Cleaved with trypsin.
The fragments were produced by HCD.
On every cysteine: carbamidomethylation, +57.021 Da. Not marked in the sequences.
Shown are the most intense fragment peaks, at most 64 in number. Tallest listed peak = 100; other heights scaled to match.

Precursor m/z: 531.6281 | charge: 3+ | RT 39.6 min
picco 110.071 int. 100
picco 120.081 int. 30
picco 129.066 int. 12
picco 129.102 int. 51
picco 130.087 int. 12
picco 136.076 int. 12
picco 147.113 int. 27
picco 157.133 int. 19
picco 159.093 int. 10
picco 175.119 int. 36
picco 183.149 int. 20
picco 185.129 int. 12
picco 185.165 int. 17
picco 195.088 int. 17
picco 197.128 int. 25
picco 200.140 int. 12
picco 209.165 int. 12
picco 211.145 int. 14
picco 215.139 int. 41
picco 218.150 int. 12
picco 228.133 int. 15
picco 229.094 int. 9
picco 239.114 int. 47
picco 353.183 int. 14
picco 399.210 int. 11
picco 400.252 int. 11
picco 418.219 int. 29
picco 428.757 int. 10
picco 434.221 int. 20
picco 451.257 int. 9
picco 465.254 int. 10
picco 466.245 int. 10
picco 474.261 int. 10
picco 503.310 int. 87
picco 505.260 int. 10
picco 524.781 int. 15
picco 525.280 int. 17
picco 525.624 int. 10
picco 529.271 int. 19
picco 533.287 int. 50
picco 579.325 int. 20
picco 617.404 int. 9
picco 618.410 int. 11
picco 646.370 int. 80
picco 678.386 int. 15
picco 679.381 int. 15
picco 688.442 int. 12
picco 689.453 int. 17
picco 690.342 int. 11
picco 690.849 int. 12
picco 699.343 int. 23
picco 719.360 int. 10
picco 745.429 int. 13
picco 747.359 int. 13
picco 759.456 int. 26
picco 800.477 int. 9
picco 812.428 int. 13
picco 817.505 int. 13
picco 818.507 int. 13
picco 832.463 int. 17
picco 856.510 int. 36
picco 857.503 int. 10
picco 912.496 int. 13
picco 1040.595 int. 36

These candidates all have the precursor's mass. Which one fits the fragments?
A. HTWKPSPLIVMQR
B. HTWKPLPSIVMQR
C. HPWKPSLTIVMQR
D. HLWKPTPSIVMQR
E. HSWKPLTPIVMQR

A, peptide HTWKPSPLIVMQR.

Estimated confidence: high, 99%
What each peak is: 110.071: Imm-H | 159.093: Imm-W | 175.119: y1+ | 239.114: b2+ | 428.757: y7++ | 434.221: y3+ | 465.254: b8-H2O++ | 474.261: b8++ | 525.624: precursor-H2O+++ | 533.287: y4+ | 646.370: y5+ | 719.360: b6-H2O+ | 759.456: y6+ | 856.510: y7+ | 1040.595: y9+